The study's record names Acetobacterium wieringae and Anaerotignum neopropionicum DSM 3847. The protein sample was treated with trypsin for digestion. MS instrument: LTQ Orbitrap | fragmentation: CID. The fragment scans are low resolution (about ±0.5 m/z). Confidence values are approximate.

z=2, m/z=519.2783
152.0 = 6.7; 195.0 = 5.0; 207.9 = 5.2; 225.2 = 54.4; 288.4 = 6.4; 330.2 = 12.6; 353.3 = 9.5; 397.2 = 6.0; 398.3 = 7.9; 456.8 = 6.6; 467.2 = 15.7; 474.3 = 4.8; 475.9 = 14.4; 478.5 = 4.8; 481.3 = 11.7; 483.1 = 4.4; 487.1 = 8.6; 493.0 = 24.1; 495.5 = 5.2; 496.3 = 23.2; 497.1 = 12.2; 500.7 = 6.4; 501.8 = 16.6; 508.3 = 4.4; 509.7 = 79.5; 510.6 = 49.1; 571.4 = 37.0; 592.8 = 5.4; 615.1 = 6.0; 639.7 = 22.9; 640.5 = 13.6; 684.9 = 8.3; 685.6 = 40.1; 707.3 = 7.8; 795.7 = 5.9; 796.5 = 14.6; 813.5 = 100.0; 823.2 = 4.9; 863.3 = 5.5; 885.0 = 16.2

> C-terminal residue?
Arginine (R)

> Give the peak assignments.
  225.2 b2
  288.4 y2
  353.3 b3
  467.2 b4
  474.3 y4
  475.9 y8^2+
  571.4 y5
  685.6 y6
  795.7 y7-H2O
  796.5 y7-NH3
  813.5 y7
  863.3 b8

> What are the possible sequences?
SHQNPSVIR (prob. 99%)

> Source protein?
[FeFe] hydrogenase, group A (LNN31_04065, A0ABY6HGH6, Acetobacterium wieringae), residues 546 to 554 (not unique: other genes encoding it, 2).

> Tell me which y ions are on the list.
y2, y4, y5, y6, y7 and y8.